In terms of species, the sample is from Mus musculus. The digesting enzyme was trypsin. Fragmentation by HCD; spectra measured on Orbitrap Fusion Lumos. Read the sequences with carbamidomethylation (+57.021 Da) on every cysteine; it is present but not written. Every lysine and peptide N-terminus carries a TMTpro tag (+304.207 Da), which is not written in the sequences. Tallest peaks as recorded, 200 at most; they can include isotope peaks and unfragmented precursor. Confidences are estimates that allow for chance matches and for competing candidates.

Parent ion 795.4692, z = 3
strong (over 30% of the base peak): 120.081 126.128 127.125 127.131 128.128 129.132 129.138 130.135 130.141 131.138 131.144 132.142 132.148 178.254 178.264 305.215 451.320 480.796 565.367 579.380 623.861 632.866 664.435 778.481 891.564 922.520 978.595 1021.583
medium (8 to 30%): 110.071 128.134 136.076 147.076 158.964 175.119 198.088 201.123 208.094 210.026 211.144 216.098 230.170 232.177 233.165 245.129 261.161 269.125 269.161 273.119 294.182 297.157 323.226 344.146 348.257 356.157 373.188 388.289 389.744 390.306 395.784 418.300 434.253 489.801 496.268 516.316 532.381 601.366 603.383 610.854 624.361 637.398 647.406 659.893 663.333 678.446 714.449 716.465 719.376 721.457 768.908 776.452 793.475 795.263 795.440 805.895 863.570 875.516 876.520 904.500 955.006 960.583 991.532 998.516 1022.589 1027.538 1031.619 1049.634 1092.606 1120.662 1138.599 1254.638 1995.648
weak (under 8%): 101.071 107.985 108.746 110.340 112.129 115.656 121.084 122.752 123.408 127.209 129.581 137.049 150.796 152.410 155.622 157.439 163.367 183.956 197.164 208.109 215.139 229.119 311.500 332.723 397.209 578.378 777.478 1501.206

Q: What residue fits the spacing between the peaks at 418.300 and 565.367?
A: The two peaks differ by 147.067; this matches phenylalanine (F), residue mass 147.068.

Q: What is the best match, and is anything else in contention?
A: IFVGGLSANTVVEDVKQ (0.90)

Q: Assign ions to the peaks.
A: 101.071 -> imm. Q, 120.081 -> imm. F, 121.084 -> imm. F isotope, 126.128 -> reporter, 127.125 -> reporter, 127.131 -> reporter, 128.128 -> reporter, 128.134 -> reporter, 129.132 -> reporter, 129.138 -> reporter, 130.135 -> reporter, 130.141 -> reporter, 131.138 -> reporter, 131.144 -> reporter, 132.142 -> reporter, 132.148 -> reporter, 147.076 -> y1, 273.119 -> internal SAN, 305.215 -> tag ion, 344.146 -> internal VED, 390.306 -> a1, 418.300 -> b1, 565.367 -> b2, 579.380 -> y2, 647.406 -> internal DVK, 664.435 -> b3, 678.446 -> y3, 721.457 -> b4, 776.452 -> y4-NH3, 778.481 -> b5, 793.475 -> y4, 863.570 -> a6, 891.564 -> b6, 904.500 -> y5-H2O, 922.520 -> y5, 960.583 -> b7-H2O, 978.595 -> b7, 1021.583 -> y6, 1022.589 -> y6 isotope, 1031.619 -> b8-H2O, 1049.634 -> b8, 1120.662 -> y7

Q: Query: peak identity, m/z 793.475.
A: The ion at m/z 793.475 is y4, corresponding to the last 4 residues (DVKQ), charge 1+.